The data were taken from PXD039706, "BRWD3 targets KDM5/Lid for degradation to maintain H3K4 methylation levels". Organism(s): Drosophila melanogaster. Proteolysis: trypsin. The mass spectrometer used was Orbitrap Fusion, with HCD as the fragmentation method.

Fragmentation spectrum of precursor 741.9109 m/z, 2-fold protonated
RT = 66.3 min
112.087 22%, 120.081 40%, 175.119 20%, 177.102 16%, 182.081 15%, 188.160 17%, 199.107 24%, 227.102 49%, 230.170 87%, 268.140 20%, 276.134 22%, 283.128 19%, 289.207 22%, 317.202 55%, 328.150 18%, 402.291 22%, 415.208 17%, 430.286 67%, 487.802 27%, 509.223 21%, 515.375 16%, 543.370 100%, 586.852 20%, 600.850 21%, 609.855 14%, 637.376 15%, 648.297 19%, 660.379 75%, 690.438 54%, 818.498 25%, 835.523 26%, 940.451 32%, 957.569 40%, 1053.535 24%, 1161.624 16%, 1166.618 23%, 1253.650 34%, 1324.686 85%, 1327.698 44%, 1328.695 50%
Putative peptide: [+229.1629]-SLIFQRPETY
Certainty: firm, 99%
Molecular formula: C66[13C]4H108N15[15N]O19; Calculated monoisotopic mass: 1481.8081 Da; Matched intensity: 65%; Backbone bonds with an ion: 8 of 9; Peptide ends: one end was not made by the enzyme; Order taken from the database: P7-E8
Peak assignments:
Imm-R-17	112.087
Imm-F	120.081
y1	182.081
PE-28 internal	199.107
PE internal	227.102
whole tag	230.170
FQ internal	276.134
y2	283.128
a1	289.207
b1	317.202
PET internal	328.150
a2	402.291
b2	430.286
b6^2	487.802
y4	509.223
a3	515.375
b3	543.370
b8^2	600.850
y5-17	648.297
b4	690.438
b5	818.498
y7	940.451
b6-17	957.569
y8	1053.535
y9	1166.618